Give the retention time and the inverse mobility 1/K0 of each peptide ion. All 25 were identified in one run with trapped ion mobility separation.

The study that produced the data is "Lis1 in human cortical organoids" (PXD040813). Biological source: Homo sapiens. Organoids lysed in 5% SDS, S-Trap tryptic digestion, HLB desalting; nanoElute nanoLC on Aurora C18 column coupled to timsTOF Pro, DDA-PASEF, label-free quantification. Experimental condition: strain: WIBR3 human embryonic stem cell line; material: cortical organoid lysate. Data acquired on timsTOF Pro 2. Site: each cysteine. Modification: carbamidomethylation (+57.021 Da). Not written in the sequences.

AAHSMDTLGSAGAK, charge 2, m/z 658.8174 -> 1/K0 0.903, RT 10.6 min
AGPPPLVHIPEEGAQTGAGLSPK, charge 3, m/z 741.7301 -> 1/K0 0.971, RT 50.8 min
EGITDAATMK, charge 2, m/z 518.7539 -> 1/K0 0.827, RT 24.0 min
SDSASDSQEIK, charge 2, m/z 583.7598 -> 1/K0 0.856, RT 5.8 min
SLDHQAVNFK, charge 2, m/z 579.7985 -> 1/K0 0.876, RT 18.1 min
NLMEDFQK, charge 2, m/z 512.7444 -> 1/K0 0.838, RT 37.0 min
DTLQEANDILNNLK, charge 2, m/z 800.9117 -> 1/K0 1.021, RT 69.9 min
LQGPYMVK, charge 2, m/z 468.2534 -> 1/K0 0.782, RT 26.7 min
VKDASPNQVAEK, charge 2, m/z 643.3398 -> 1/K0 0.921, RT 4.1 min
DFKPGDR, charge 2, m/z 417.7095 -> 1/K0 0.739, RT 5.8 min
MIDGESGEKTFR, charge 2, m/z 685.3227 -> 1/K0 0.939, RT 18.1 min
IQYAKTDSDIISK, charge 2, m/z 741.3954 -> 1/K0 0.988, RT 25.4 min
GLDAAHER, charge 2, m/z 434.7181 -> 1/K0 0.769, RT 1.7 min
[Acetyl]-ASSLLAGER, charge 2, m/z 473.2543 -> 1/K0 0.784, RT 45.1 min
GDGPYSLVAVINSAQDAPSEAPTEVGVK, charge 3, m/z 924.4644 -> 1/K0 0.988, RT 73.0 min
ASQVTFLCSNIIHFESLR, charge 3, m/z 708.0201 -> 1/K0 0.919, RT 81.5 min
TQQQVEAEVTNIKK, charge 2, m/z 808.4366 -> 1/K0 1.021, RT 22.6 min
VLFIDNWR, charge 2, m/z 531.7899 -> 1/K0 0.848, RT 60.4 min
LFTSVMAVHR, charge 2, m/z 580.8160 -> 1/K0 0.912, RT 36.5 min
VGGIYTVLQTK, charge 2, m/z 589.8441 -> 1/K0 0.886, RT 46.6 min
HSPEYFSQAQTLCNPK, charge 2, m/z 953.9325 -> 1/K0 1.089, RT 49.2 min
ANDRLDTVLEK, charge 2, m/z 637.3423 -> 1/K0 0.913, RT 25.8 min
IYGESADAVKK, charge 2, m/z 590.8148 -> 1/K0 0.899, RT 11.0 min
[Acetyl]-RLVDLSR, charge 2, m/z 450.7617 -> 1/K0 0.795, RT 42.6 min
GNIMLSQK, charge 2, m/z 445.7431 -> 1/K0 0.773, RT 15.4 min